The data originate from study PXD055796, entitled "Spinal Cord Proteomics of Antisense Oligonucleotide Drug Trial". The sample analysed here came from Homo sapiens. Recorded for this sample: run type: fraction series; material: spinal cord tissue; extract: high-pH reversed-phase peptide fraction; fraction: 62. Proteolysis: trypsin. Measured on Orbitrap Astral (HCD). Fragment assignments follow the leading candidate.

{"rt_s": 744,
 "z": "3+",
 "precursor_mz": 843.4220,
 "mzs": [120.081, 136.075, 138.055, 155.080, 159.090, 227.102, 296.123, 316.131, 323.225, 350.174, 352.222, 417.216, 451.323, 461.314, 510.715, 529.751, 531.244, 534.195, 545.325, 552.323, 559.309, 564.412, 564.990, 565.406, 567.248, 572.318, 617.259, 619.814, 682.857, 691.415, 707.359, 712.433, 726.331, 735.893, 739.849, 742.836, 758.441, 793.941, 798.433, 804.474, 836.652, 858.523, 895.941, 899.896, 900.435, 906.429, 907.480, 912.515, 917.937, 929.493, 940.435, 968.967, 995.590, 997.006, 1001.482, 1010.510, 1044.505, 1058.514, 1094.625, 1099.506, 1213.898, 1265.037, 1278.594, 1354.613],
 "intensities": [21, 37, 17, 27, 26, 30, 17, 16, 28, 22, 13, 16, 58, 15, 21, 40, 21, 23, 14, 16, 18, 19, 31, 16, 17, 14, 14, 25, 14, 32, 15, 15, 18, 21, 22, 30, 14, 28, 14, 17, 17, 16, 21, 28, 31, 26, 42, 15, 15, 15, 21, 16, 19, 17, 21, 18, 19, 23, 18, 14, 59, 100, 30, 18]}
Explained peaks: y1 +K[+304.2071] = 451.32, y2 +I = 564.41, y10^2 = 735.89, b5 = 900.44, b6 +T = 1001.48, b7 +G = 1058.51, imm Y = 136.08
Call: [+304.2071]-DSTEYTGPESYVAEMIK[+304.2071] - fairly high
Chemical formula: C99[13C]14H176N20[15N]4O38S
Monoisotopic mass: 2527.2649 Da
Mass error: -8.2 ppm
Bond coverage: 5 of 16
Protein: Inositol 1,4,5-trisphosphate-gated calcium channel ITPR1 (ITPR1, Q14643)
Location: 2660-2676
Species: Homo sapiens
Neutral mass: 2527.244 Da